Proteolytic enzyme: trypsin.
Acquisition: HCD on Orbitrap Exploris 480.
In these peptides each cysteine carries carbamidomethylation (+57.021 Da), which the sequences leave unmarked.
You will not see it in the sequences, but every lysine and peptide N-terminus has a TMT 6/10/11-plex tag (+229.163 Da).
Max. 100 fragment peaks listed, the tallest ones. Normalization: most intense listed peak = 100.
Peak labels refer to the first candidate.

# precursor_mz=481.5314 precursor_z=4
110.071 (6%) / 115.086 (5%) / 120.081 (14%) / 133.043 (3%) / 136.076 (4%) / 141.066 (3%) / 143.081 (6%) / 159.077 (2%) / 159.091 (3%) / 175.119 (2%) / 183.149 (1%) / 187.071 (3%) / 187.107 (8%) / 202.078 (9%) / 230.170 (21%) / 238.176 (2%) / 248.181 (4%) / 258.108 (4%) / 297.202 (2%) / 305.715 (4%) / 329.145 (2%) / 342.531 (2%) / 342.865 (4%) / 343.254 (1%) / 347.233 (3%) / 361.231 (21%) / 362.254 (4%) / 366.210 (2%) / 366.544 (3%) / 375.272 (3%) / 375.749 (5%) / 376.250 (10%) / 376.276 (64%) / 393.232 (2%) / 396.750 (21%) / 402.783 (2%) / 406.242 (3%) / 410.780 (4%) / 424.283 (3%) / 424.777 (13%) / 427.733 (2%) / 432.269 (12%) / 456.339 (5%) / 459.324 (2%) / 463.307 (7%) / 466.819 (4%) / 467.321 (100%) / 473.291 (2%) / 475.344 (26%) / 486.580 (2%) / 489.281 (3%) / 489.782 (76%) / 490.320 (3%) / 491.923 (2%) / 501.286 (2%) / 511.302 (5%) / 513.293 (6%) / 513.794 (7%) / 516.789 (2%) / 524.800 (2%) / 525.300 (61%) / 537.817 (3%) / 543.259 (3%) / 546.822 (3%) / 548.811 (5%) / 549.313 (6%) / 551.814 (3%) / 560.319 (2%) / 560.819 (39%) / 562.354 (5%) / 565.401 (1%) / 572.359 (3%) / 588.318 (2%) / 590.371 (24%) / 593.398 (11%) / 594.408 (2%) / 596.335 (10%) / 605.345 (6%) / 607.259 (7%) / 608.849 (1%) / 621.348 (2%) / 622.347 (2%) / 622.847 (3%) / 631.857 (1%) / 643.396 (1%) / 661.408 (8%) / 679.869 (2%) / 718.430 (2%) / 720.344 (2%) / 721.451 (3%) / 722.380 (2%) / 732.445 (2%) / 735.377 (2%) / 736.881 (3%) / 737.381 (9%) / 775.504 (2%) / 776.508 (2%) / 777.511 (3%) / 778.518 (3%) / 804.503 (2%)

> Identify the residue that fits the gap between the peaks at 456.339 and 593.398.
Gap: 137.059 | Match: histidine (H) | Residue mass: 137.059

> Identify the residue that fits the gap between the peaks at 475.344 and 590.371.
The interval measures 115.027 and matches aspartate (D), residue mass 115.027.

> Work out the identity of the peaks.
y(1) +K (376.276), y(2) +V (475.344), y(2)++ (238.176), y(3) +D (590.371), y(4) +A (661.408), y(5) +A (732.445), b(1) +L (343.254), b(2) +L (456.339), b(3) +H (593.398), b(3)++ (297.202), b(4) +Q (721.451), b(4)++ (361.231), b(5)++ +A (396.750), b(6)++ +A (432.269), b(7)++ +D (489.782), b(8)++ +A (525.300), b(9)++ +A (560.819), b(10)++ +A (596.335), b(11)++ +A (631.857), y(3)-H2O (572.359), y(4)-H2O (643.396), b(8)-NH3++ (516.789), b(9)-H2O++ (551.814), b(11)-H2O++ (622.847), a(3) (565.401), int. AA-CO (115.086), int. AA (143.081), int. AD-CO (159.077), int. AD (187.071), int. AAD (258.108), int. AADA (329.145), imm. H (110.071), intact tag (230.170)

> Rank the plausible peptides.
LLHQAADAAAAADVK
Match confidence: confident